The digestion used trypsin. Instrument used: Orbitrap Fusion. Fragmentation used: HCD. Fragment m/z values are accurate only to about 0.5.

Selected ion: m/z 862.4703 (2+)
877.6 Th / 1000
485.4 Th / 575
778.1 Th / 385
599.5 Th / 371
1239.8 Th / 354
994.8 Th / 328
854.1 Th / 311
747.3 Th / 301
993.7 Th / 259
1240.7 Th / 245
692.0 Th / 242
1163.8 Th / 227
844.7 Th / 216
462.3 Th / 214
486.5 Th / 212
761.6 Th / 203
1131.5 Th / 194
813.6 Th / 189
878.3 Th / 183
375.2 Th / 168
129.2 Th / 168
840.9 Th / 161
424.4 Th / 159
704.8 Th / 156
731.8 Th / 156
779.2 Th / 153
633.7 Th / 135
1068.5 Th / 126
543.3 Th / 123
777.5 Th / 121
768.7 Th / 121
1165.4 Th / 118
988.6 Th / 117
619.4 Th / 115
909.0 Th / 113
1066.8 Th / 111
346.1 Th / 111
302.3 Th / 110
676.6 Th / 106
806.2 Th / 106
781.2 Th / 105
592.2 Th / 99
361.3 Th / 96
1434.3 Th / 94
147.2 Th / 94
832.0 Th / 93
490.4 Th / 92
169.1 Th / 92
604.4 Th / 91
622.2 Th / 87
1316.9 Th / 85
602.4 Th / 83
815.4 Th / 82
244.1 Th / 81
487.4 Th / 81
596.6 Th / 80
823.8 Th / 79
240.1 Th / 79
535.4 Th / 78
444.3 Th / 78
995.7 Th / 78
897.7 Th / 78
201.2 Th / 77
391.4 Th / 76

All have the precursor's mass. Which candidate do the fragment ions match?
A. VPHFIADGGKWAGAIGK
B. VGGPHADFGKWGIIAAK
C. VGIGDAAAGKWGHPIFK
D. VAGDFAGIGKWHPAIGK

D, sequence VAGDFAGIGKWHPAIGK.

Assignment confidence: 99%
Annotation: 485.4 (y5); 1239.8 (b12); 993.7 (y9); 1240.7 (b12 iso1); 1163.8 (y11); 462.3 (a5); 486.5 (y5 iso1); 129.2 (y1-H2O); 543.3 (b6-H2O); 777.5 (y15 2+); 768.7 (y15-H2O 2+); 147.2 (y1); 490.4 (b5); 604.4 (y6-H2O)